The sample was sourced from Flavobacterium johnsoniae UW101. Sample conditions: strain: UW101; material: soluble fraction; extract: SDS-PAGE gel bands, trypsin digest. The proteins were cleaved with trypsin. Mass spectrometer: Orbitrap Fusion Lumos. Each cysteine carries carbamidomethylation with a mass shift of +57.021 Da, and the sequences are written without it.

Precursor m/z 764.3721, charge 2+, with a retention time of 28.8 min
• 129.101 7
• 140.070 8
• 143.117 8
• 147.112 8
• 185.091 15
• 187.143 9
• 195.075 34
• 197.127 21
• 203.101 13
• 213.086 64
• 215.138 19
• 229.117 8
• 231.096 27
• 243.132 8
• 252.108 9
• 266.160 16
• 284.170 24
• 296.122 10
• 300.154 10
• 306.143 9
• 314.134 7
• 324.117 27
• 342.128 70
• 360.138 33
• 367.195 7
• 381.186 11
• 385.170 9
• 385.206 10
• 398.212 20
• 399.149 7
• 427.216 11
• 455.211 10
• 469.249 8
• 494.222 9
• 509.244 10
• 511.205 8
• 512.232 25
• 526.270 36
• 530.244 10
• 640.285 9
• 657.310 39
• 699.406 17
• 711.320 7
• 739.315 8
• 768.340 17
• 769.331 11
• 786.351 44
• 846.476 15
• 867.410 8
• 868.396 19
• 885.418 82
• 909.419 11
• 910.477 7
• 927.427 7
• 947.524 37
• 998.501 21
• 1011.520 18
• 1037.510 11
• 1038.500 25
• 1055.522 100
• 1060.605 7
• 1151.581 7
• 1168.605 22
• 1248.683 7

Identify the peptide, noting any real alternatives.
1. ETEIGIVEMGANHK - firm

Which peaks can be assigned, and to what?
129.10 [y1-H2O] | 147.11 [y1] | 203.10 [a2] | 213.09 [b2-H2O] | 215.14 [int EI-CO] | 229.12 [int VE] | 231.10 [b2] | 243.13 [int EI] | 252.11 [int NH] | 266.16 [y2-H2O] | 284.17 [y2] | 300.15 [int EIG] | 342.13 [b3-H2O] | 360.14 [b3] | 381.19 [y3-NH3] | 385.17 [y7-NH3++] | 398.21 [y3] | 455.21 [b4-H2O] | 469.25 [y4] | 509.24 [y5-NH3] | 512.23 [b5-H2O] | 526.27 [y5] | 530.24 [b5] | 640.29 [y6-NH3] | 657.31 [y6] | 768.34 [y7-H2O] | 769.33 [y7-NH3] | 786.35 [y7] | 867.41 [y8-H2O] | 868.40 [y8-NH3] | 885.42 [y8] | 998.50 [y9] | 1037.51 [y10-H2O] | 1038.50 [y10-NH3] | 1055.52 [y10] | 1151.58 [y11-NH3] | 1168.61 [y11]